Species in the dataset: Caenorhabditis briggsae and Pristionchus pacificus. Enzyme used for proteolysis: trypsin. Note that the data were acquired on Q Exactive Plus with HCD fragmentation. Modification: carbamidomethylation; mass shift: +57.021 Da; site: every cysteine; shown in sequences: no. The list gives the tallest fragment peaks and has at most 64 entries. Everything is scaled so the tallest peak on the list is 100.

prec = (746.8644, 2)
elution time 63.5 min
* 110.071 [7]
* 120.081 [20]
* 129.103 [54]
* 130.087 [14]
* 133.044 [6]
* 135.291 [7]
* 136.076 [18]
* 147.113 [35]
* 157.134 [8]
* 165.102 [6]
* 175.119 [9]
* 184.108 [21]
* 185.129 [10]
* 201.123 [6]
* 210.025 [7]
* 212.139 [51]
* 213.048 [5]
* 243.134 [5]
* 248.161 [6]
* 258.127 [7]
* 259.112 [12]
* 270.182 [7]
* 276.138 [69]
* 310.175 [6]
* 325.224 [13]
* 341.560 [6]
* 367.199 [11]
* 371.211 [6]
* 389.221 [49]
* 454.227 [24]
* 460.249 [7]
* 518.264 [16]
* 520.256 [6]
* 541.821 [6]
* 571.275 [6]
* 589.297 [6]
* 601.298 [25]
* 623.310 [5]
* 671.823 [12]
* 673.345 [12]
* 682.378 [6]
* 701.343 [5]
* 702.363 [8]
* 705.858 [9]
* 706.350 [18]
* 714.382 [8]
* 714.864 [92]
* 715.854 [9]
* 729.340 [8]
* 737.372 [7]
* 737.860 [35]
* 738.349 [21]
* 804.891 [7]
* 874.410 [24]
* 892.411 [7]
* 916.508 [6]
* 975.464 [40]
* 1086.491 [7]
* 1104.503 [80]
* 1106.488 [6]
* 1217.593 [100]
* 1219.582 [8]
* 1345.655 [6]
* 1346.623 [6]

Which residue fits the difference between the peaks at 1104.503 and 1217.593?
Here the gap is 113.090, a match for leucine or isoleucine (L/I) with its residue mass of 113.084.

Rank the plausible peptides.
M(ox)KLETCIFSGYK
How sure: 99%

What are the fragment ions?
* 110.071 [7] [unassigned]
* 120.081 [20] [imm F]
* 129.103 [54] [y1-H2O+]
* 130.087 [14] [y1-NH3+]
* 133.044 [6] [imm C(cam)]
* 135.291 [7] [unassigned]
* 136.076 [18] [imm Y]
* 147.113 [35] [y1+]
* 157.134 [8] [unassigned]
* 165.102 [6] [unassigned]
* 175.119 [9] [unassigned]
* 184.108 [21] [unassigned]
* 185.129 [10] [unassigned]
* 201.123 [6] [unassigned]
* 210.025 [7] [unassigned]
* 212.139 [51] [b2-CH4SO+]
* 213.048 [5] [unassigned]
* 243.134 [5] [int LE]
* 248.161 [6] [unassigned]
* 258.127 [7] [b2-H2O+]
* 259.112 [12] [b2-NH3+]
* 270.182 [7] [unassigned]
* 276.138 [69] [b2+]
* 310.175 [6] [y2+]
* 325.224 [13] [b3-CH4SO+]
* 341.560 [6] [unassigned]
* 367.199 [11] [y3+]
* 371.211 [6] [b3-H2O+]
* 389.221 [49] [b3+]
* 454.227 [24] [y4+]
* 460.249 [7] [unassigned]
* 518.264 [16] [b4+]
* 520.256 [6] [b8++]
* 541.821 [6] [unassigned]
* 571.275 [6] [unassigned]
* 589.297 [6] [unassigned]
* 601.298 [25] [y5+]
* 623.310 [5] [unassigned]
* 671.823 [12] [unassigned]
* 673.345 [12] [y11++]
* 682.378 [6] [unassigned]
* 701.343 [5] [unassigned]
* 702.363 [8] [unassigned]
* 705.858 [9] [unassigned]
* 706.350 [18] [unassigned]
* 714.382 [8] [y6+]
* 714.864 [92] [precursor-CH4SO++]
* 715.854 [9] [unassigned]
* 729.340 [8] [unassigned]
* 737.372 [7] [unassigned]
* 737.860 [35] [precursor-H2O++]
* 738.349 [21] [precursor-NH3++]
* 804.891 [7] [unassigned]
* 874.410 [24] [y7+]
* 892.411 [7] [b7+]
* 916.508 [6] [unassigned]
* 975.464 [40] [y8+]
* 1086.491 [7] [y9-H2O+]
* 1104.503 [80] [y9+]
* 1106.488 [6] [unassigned]
* 1217.593 [100] [y10+]
* 1219.582 [8] [unassigned]
* 1345.655 [6] [y11+]
* 1346.623 [6] [b11+]

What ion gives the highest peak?
The identity of the m/z 1217.593 peak is y10+: the last 10 residues (LETCIFSGYK), charge 1+.

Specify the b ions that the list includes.
b2, b3, b4, b7, b8 and b11.

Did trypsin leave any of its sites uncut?
1 left uncut: after K2.

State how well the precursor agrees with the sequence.
theoretical_mz=746.8624; error=+2.7 ppm.